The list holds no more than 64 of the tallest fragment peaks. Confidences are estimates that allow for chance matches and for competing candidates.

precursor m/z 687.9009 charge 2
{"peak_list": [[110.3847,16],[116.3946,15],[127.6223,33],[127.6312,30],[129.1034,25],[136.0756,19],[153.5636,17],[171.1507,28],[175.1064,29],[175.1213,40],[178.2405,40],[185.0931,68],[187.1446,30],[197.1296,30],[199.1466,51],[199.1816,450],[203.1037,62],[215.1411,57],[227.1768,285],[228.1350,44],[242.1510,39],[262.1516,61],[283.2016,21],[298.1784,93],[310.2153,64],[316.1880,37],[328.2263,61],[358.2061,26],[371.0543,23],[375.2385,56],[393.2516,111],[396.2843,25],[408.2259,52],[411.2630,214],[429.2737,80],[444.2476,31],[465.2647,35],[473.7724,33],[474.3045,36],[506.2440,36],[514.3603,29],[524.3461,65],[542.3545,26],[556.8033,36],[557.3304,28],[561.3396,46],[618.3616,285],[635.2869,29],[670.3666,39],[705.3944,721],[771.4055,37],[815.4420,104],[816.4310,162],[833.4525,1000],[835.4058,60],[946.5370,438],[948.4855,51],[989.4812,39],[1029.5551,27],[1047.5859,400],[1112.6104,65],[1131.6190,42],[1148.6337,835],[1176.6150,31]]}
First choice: LITTLQSGSVISR [0.99]
Chemical formula: C59H107N17O20; Precursor mass error: -0.4 ppm; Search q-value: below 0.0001; Source protein: Fatty acid-binding protein homolog 5 (lbp-5, O01814); Neutral mass: 1373.787 Da; Order not shown by the fragments: none
What each peak is: y1 (175.1213), internal TT-H2O (185.0931), internal IT-CO (187.1446), internal IT-H2O (197.1296), a2 (199.1816), internal TT (203.1037), internal IT (215.1411), b2 (227.1768), internal LQ (242.1510), y2 (262.1516), internal ITT-H2O (298.1784), b3-H2O (310.2153), internal ITT (316.1880), b3 (328.2263), y3 (375.2385), y8-H2O^2+ (408.2259), b4-H2O (411.2630), b4 (429.2737), internal TTLQ (444.2476), y9^2+ (473.7724), y4 (474.3045), a5 (514.3603), b5-H2O (524.3461), b5 (542.3545), y5 (561.3396), y6 (618.3616), y7 (705.3944), y8-H2O (815.4420), y8-NH3 (816.4310), y8 (833.4525), y9 (946.5370), y10 (1047.5859), y11 (1148.6337)

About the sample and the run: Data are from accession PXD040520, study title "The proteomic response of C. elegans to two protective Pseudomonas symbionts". Origin (species): Caenorhabditis elegans. Experimental condition: material: whole body; genotype: wild type; treatment: Pseudomonas lurida MYb11; time: 12 h post L4 (young adult); medium: peptone-free medium plates. The protease used was trypsin. How were the spectra acquired? On Orbitrap Fusion Lumos, using HCD.